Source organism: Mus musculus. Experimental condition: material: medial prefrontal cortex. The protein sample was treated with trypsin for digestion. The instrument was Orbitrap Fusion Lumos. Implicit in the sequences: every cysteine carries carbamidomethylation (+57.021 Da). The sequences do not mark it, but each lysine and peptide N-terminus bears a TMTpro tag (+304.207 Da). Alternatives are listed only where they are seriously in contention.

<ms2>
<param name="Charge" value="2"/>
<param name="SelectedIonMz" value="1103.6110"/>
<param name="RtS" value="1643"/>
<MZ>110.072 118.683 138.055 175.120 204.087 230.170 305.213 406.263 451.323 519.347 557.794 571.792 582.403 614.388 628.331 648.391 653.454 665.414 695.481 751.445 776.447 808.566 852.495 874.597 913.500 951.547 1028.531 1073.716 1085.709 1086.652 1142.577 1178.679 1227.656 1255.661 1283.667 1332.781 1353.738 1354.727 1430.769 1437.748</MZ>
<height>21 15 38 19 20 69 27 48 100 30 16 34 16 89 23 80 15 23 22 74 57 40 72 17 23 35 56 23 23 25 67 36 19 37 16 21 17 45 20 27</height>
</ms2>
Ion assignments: 451.323 [y1 +K]; 614.388 [y2 +Y]; 751.445 [y3 +H]; 852.495 [y4 +T]; 951.547 [y5 +V]; 1178.679 [y7 +NI]; 1430.769 [y9 +HD]; 406.263 [b1 +T]; 519.347 [b2 +L]; 648.391 [b3 +E]; 776.447 [b4 +Q]; 913.500 [b5 +H]; 1028.531 [b6 +D]; 1142.577 [b7 +N]; 571.792 [b7++]; 1255.661 [b8 +I]; 628.331 [b8++]; 1354.727 [b9 +V]; 1437.748 [b10-H2O]; 110.072 [imm. H]; 305.213 [cleaved tag]
Plausible peptides:
#1 TLEQHDNIVTHYK, firm, 99%
Molecular formula: C86[13C]14H158N22[15N]4O29; Monoisotopic mass: 2205.2039 Da; Mass error: +1.6 ppm; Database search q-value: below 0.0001; Species: Mus musculus; Order taken from the database: none